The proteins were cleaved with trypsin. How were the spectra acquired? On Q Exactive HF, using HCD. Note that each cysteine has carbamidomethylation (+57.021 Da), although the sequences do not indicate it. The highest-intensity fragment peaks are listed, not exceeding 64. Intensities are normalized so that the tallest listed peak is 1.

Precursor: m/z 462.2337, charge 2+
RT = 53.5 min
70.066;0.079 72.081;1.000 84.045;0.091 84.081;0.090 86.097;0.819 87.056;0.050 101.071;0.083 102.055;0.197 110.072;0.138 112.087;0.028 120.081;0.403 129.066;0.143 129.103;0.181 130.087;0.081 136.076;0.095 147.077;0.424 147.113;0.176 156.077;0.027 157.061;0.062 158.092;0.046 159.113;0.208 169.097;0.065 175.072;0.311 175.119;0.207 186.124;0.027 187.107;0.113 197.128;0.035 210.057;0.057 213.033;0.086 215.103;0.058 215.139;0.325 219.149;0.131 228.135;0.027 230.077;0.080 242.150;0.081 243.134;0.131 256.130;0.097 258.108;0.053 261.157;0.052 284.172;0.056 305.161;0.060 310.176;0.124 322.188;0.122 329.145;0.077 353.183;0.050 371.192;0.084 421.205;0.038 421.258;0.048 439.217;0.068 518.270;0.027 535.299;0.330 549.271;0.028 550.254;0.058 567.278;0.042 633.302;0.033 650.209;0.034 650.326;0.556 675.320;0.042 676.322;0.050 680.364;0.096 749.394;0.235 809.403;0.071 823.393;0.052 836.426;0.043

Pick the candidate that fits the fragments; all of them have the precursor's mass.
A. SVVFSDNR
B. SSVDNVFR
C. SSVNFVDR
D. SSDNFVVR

Option B. Matched b and y ions by option: 3 for A, 8 for B, 5 for C and 4 for D.

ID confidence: firm
Labelled peaks: y1 = 175.119 | y2 = 322.188 | y3 = 421.258 | y4 = 535.299 | y5 = 650.326 | y6 = 749.394 | y7 = 836.426 | b2 = 175.072 | y1-NH3 = 158.092 | y2-NH3 = 305.161 | y4-NH3 = 518.270 | y5-NH3 = 633.302 | b2-H2O = 157.061 | b3-H2O = 256.130 | a2 = 147.077 | int. SV-CO = 159.113 | int. SV-H2O = 169.097 | int. SV = 187.107 | int. VD = 215.103 | int. DN = 230.077 | int. VDN = 329.145 | imm(V) = 72.081 | imm(N) = 87.056 | imm(R-NH3) = 112.087 | imm(F) = 120.081